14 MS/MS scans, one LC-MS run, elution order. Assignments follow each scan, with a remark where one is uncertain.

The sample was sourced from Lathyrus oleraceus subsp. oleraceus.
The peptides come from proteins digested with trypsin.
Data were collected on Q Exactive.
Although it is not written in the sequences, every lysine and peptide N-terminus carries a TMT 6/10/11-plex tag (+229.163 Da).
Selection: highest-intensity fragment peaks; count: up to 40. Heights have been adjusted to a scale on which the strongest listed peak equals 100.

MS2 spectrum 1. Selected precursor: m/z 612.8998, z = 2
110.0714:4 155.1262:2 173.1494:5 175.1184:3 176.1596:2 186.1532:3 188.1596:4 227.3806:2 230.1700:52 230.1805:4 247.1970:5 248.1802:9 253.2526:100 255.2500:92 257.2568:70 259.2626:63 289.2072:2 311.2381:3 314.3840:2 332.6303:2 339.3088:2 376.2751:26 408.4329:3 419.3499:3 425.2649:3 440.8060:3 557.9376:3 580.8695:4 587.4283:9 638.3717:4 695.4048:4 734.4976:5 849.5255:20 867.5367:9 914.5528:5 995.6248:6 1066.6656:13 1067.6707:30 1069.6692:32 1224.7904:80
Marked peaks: nothing assigned
Shortlist: no confident match

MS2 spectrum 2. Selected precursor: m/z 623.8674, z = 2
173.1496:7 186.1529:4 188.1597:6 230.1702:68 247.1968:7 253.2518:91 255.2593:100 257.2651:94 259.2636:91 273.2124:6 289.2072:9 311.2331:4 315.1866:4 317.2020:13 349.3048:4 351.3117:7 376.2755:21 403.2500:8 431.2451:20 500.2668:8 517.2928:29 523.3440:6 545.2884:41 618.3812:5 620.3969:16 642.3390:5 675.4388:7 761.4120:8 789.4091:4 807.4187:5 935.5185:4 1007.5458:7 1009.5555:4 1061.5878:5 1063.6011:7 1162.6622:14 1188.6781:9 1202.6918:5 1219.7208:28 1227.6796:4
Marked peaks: nothing assigned
Shortlist: unassigned

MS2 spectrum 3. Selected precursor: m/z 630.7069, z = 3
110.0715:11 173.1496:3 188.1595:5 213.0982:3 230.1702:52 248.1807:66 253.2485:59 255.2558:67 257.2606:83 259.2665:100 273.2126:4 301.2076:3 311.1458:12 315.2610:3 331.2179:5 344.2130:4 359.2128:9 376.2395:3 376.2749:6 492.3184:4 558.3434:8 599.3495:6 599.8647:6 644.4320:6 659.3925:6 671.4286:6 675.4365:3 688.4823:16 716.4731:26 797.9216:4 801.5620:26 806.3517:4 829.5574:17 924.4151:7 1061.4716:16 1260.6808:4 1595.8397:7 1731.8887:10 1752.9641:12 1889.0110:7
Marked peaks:
230.1702 → cleaved tag
376.2749 → y1
659.3925 → y4
344.2130 → b1
Shortlist:
- NFQSPAKPADK	40%

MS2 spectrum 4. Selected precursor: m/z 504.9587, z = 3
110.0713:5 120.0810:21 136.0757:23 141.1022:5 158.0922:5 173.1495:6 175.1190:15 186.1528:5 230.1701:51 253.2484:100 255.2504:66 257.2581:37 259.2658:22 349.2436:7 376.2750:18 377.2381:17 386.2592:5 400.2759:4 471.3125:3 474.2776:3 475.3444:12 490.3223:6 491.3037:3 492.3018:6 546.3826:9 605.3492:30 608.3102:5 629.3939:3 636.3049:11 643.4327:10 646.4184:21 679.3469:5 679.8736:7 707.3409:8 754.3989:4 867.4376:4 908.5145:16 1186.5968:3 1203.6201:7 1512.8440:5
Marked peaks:
230.1701 → cleaved tag
605.3492 → b3
120.0810 → imm F
646.4184 → y3
377.2381 → b1
908.5145 → y5
175.1190 → y1
349.2436 → a1
490.3223 → b2
158.0922 → y1-NH3
867.4376 → b5
629.3939 → y3-NH3
Shortlist:
- FIDFDNKR	80%

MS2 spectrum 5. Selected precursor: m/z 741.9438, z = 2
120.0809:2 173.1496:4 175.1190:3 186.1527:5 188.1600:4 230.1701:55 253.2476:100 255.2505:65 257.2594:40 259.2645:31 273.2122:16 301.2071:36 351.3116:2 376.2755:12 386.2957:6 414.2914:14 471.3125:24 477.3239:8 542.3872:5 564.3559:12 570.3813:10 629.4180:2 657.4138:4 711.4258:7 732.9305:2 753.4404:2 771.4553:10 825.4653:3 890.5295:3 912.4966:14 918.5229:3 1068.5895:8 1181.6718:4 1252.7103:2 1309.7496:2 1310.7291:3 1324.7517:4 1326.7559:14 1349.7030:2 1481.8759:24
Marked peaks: nothing assigned
Shortlist: no reliable match
A peptide near this m/z would explain some peaks: AIGVSNFSTK/2 at m/z 741.44, with y1 376.2755, b2 414.2914, b3 471.3125, y2 477.3239, y3 564.3559, b4 570.3813, b5 657.4138, y4 711.4258, b6 771.4553, y5 825.4653, y6 912.4966, b7 918.5229, y8 1068.5895, y9 1181.6718

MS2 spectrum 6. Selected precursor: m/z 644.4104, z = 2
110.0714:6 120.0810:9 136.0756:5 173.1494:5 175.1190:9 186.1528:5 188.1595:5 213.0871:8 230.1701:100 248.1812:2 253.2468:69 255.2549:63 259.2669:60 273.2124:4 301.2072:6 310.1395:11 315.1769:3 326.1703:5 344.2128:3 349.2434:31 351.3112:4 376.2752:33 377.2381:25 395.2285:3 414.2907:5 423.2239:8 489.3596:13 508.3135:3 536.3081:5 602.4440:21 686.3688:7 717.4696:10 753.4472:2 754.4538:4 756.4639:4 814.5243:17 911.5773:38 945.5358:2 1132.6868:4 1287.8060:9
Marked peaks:
230.1701 → cleaved tag
911.5773 → y6
376.2752 → y1
349.2434 → a1
377.2381 → b1
602.4440 → y3
814.5243 → y5
489.3596 → y2
310.1395 → int(PPD)
717.4696 → y4
120.0810 → imm F
1287.8060 → precursor
423.2239 → int(PPDL)
686.3688 → b4
326.1703 → int(PDL)
536.3081 → int(PPDLI)
Shortlist:
- FPPDLIK	95%
Protein's organism: Pisum sativum
Order not fixed by the main ion series: none

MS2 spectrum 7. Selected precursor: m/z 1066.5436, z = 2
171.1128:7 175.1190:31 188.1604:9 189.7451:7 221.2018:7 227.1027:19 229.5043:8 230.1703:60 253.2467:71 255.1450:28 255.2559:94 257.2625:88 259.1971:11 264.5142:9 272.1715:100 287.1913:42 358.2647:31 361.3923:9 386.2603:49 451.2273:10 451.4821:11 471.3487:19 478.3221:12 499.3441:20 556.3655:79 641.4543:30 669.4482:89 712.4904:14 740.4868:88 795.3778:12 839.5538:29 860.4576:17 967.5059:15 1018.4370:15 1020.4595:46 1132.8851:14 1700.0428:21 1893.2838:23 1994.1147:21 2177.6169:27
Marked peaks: nothing assigned
Shortlist: not identified

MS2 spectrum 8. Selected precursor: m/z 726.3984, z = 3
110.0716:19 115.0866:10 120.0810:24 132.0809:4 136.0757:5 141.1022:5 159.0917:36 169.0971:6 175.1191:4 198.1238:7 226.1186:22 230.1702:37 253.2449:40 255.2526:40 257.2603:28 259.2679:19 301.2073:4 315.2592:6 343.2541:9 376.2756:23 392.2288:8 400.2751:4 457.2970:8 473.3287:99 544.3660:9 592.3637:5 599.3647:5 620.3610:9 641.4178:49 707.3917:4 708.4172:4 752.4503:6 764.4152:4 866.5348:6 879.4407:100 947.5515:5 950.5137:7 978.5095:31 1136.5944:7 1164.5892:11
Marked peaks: nothing assigned
Shortlist: none found

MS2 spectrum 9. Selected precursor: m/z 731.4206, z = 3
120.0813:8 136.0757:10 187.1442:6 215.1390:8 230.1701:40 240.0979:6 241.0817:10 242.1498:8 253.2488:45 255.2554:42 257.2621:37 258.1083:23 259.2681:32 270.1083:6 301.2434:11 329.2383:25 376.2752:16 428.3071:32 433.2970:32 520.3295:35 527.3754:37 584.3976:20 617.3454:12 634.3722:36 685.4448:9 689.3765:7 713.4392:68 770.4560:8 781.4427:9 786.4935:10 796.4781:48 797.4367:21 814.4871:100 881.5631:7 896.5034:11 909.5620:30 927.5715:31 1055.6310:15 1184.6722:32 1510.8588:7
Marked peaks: nothing assigned
Shortlist: unknown

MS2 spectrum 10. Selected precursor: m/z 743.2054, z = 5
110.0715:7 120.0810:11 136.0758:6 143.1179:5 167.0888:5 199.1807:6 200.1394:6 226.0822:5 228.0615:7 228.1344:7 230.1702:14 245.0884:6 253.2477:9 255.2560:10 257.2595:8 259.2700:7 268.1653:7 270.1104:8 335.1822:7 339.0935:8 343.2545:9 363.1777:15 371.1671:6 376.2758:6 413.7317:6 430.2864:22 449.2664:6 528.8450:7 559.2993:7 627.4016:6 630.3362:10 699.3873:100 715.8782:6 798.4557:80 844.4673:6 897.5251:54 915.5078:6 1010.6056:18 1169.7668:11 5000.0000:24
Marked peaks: nothing assigned
Shortlist: unassigned

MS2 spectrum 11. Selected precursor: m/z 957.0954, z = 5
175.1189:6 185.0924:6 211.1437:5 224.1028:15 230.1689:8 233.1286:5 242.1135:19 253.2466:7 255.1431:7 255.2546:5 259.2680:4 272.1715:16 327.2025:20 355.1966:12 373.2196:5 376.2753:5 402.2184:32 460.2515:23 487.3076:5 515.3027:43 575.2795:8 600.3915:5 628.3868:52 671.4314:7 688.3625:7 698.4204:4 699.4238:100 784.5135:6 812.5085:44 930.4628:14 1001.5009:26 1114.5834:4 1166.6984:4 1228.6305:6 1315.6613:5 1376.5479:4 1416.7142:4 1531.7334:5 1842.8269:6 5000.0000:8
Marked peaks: nothing assigned
Shortlist: not identified

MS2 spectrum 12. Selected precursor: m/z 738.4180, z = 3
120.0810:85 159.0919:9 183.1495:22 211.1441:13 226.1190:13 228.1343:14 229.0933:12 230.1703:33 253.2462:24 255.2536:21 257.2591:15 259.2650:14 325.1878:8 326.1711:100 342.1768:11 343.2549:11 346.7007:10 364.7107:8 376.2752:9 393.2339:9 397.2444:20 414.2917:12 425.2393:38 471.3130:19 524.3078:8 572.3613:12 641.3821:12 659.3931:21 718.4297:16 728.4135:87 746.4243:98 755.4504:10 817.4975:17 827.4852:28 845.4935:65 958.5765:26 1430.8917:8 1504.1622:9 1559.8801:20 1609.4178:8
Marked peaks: nothing assigned
Shortlist: unassigned

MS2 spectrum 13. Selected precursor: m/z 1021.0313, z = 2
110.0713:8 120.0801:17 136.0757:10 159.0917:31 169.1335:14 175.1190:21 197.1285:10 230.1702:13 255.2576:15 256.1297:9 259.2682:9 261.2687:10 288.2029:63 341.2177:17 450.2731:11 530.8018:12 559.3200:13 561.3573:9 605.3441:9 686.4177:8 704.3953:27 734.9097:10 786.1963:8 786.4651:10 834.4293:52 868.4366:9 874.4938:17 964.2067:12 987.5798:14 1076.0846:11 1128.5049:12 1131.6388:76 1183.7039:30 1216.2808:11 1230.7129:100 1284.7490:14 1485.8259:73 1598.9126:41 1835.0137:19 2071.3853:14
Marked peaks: nothing assigned
Shortlist: no reliable match
A peptide near this m/z would explain some peaks: FREGDIIAVPTGIVFWMYNDQDTPVIAVSLTDIR/4 at m/z 1021.04, with y1 175.1190, y2 288.2029, y6 704.3953, b5 834.4293, y8 874.4938, y9 987.5798, b8 1131.6388, y11 1183.7039, y12 1284.7490, b12 1485.8259, b13 1598.9126

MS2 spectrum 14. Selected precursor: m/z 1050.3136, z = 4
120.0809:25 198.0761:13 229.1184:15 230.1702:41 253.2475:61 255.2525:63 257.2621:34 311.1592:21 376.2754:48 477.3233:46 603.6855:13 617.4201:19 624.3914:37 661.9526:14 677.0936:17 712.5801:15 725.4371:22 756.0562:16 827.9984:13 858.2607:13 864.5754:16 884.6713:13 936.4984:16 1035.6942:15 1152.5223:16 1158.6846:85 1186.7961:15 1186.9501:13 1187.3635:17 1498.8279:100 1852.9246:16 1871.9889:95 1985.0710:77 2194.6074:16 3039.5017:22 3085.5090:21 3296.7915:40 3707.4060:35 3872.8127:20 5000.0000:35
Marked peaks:
1498.8279 → b11
1871.9889 → b14
1158.6846 → b8
1985.0710 → b15
376.2754 → y1
477.3233 → y2
230.1702 → cleaved tag
624.3914 → y3
120.0809 → imm F
725.4371 → y4
936.4984 → b14(2+)
229.1184 → int(LD)
Shortlist:
- TGTGPASKPNEPFELFADVDASVLDELLTTFTK	90%
Protein's organism: Pisum sativum
Order not fixed by the main ion series: T1-K8, P9-E11, P12-E14, F16-T29